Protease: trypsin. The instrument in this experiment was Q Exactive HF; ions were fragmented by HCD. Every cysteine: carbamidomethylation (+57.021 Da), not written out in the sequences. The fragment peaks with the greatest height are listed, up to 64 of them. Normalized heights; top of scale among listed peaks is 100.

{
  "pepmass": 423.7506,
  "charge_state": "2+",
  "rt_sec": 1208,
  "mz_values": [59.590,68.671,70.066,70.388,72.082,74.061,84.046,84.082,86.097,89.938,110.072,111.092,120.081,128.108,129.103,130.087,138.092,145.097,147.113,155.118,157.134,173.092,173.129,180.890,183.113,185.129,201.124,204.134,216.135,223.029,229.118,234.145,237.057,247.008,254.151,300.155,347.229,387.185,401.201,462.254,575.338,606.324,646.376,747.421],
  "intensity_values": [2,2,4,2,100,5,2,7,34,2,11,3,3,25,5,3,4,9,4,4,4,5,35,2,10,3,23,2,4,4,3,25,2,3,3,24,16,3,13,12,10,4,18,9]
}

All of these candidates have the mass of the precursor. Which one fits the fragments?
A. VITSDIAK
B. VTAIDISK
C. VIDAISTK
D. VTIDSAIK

B, which is VTAIDISK.

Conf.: near certain
Marked peaks:
* 72.082 = Imm-V
* 173.129 = a2
* 86.097 = Imm-L/I
* 234.145 = y2
* 300.155 = internal-AID
* 201.124 = b2
* 646.376 = y6
* 347.229 = y3
* 401.201 = internal-TAID
* 462.254 = y4
* 183.113 = b2-H2O
* 575.338 = y5
* 747.421 = y7
* 145.097 = internal-TA-CO
* 84.082 = Imm-K-NH3
* 129.103 = y1-H2O
* 173.092 = internal-TA
* 74.061 = Imm-T
* 216.135 = y2-H2O
* 147.113 = y1
* 157.134 = internal-AI-CO
* 185.129 = internal-AI
* 254.151 = b3-H2O
* 130.087 = y1-NH3
* 229.118 = internal-ID